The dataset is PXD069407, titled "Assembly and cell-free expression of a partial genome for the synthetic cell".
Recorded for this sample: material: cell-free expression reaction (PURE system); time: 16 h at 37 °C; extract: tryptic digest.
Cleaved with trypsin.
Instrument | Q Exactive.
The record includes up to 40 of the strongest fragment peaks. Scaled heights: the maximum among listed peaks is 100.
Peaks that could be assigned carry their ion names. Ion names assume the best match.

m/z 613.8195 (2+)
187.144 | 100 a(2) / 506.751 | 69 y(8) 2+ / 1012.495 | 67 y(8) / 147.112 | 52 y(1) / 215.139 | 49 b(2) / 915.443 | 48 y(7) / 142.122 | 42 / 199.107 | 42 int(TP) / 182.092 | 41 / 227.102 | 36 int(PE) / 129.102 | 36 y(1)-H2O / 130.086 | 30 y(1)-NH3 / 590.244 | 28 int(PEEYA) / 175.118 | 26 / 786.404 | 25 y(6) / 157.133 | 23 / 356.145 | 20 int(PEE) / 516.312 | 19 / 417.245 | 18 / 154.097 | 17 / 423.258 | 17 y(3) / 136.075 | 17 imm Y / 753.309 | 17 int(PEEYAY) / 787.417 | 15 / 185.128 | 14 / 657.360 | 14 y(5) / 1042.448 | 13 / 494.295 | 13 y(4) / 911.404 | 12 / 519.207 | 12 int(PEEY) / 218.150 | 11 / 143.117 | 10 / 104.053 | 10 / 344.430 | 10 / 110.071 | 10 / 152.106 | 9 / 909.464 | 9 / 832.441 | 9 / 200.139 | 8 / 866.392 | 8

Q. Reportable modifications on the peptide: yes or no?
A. The answer is no.

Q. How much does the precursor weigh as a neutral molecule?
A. Mass (neutral) 1225.624 Da, computed as (m/z − 1.00728) × 2.

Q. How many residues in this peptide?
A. Its length is 10 residues.

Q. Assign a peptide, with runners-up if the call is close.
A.
1) ITPEEYAYIK, firm

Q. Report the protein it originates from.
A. DNA polymerase (2, P03680, Bacillus phage), residues 158 to 167.

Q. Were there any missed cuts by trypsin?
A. Missed cleavages: none.